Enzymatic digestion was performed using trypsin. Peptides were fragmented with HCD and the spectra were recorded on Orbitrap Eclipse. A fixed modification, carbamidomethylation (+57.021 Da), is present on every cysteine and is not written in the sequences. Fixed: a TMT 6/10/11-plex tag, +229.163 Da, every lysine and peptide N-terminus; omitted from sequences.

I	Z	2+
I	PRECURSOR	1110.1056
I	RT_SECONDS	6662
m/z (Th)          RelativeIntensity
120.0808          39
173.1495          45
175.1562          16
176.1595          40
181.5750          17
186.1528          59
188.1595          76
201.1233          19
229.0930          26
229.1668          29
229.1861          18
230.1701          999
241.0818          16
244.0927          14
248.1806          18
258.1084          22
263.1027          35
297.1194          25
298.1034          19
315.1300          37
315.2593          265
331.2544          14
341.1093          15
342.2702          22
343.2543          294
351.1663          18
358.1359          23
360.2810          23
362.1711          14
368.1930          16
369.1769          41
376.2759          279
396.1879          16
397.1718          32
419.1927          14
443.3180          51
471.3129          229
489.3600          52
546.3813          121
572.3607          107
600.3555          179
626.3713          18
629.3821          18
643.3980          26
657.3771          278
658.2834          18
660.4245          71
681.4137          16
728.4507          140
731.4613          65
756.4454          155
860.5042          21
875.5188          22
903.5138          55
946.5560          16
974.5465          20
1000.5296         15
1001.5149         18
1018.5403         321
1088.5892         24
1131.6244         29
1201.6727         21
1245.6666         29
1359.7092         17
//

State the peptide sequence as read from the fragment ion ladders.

A precursor at m/z 1110.1056 with charge 2+ means a neutral mass of 2218.197 Da.

The y series is read from the C-terminus and starts from water plus a proton (19.018):
y1 376.2759: +357.2581 = K(+229.16)
y2 489.3600: +113.0841 = L/I
y3 546.3813: +57.0213 = G
y4 660.4245: +114.0432 = N
y5 731.4613: +71.0368 = A
y6 860.5042: +129.0429 = E
y7 974.5465: +114.0423 = N
y8 1088.5892: +114.0427 = N
y9 1201.6727: +113.0835 = L/I
Whole peptide (MH+) minus the last y ion: 1017.53 = unidentified residues

b series, reading in from the N-terminus, initial value a proton (1.007):
b1 343.2543: +342.2470 = L/I with the terminal +229.16
b2 471.3129: +128.0586 = Q
b3 600.3555: +129.0426 = E
b4 657.3771: +57.0216 = G
b5 756.4454: +99.0683 = V
b6 903.5138: +147.0684 = F
b7 1018.5403: +115.0265 = D
b8 1131.6244: +113.0841 = L/I
b9 1245.6666: +114.0422 = N
b10 1359.7092: +114.0426 = N

The peptide comes out as IQEGVFDINNEANGIK, calculated mass 2218.200 Da. The mass differences alone cannot distinguish L from I.

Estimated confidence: 99%
Ions assigned:
imm F	120.0808
internal NN	229.0930
tag ion	230.1701
internal NE	244.0927
internal QE	258.1084
internal FD	263.1027
internal QEG-H2O	297.1194
internal QEG	315.1300
a1	315.2593
b1	343.2543
internal NNE	358.1359
internal VFD	362.1711
y1	376.2759
internal GVFD	419.1927
a2	443.3180
b2	471.3129
y2	489.3600
y3	546.3813
a3	572.3607
b3	600.3555
a4	629.3821
y4-NH3	643.3980
b4	657.3771
y4	660.4245
a5	728.4507
y5	731.4613
b5	756.4454
y6	860.5042
a6	875.5188
b6	903.5138
y7	974.5465
b7-H2O	1000.5296
b7-NH3	1001.5149
b7	1018.5403
y8	1088.5892
b8	1131.6244
y9	1201.6727
b9	1245.6666
b10	1359.7092